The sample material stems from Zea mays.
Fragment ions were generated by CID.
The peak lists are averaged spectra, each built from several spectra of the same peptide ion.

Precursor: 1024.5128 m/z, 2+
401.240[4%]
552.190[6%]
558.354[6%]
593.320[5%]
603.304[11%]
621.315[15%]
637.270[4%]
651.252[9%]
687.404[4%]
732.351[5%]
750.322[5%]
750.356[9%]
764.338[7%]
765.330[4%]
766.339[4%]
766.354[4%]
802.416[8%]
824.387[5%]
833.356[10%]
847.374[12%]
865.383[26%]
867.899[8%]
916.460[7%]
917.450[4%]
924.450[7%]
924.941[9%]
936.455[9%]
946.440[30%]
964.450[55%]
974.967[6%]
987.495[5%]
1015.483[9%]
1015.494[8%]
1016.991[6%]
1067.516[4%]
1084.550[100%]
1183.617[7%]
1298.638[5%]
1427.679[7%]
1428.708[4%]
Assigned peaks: 558.354 [y5+]; 687.404 [y6+]; 802.416 [y7+]; 916.460 [y8+]; 987.495 [y9+]; 1084.550 [y10+]; 1183.617 [y11+]; 1298.638 [y12+]; 1427.679 [y13+]; 824.387 [y15++]; 867.899 [y16++]; 924.450 [y17++]; 974.967 [y18++]; 401.240 [b4+]; 621.315 [b6+]; 750.356 [b7+]; 865.383 [b8+]; 964.450 [b9+]; 1067.516 [y10-NH3+]; 603.304 [b6-H2O+]; 732.351 [b7-H2O+]; 847.374 [b8-H2O+]; 946.440 [b9-H2O+]; 593.320 [a6+]; 936.455 [a9+]; 1015.494 [precursor-H2O++]; 917.450 [y8+ isotope]; 924.941 [y17++ isotope]
Top candidate: VTISGYEDVPANDEQALVK (prob. 0.99)
Modifications: none
Molecular formula: C89H142N22O33
Cleavages seen: 13 of 18